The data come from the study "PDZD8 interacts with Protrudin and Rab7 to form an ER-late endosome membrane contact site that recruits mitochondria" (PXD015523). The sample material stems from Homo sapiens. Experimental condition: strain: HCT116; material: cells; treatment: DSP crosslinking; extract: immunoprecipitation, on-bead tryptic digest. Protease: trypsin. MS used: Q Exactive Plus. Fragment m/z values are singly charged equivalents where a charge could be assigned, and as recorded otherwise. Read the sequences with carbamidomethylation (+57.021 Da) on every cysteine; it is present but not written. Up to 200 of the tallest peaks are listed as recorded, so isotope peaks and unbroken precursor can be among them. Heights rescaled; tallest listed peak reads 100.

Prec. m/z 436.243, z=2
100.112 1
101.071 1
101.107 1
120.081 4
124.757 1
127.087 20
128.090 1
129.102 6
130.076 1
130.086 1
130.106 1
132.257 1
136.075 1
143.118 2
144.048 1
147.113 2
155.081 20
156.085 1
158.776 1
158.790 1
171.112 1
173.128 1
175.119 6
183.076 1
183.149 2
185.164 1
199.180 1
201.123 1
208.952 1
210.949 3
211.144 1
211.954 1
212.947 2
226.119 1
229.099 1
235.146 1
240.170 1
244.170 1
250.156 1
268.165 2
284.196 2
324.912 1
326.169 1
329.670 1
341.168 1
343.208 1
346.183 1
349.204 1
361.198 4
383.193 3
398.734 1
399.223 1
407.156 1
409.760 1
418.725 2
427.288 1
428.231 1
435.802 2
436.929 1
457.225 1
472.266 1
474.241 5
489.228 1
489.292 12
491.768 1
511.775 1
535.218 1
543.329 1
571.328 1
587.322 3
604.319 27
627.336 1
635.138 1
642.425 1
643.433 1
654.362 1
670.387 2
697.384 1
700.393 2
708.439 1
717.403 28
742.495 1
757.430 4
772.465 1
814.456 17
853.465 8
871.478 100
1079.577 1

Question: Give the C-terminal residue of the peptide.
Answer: R, arginine.

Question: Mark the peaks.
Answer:
175.119: y1
361.198: y2
489.292: y3
604.319: y4
717.403: y5
814.456: y6
155.081: b2
268.165: b3
383.193: b4
472.266: y3-NH3
399.223: y6-NH3^2
250.156: b3-H2O
127.087: a2
240.170: a3
871.478: precursor
183.149: PL-CO internal
211.144: PL internal
326.169: PLD internal
101.107: imm K
128.090: a2 iso1
156.085: b2 iso1

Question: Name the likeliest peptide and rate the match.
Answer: GPLDKWR - 0.99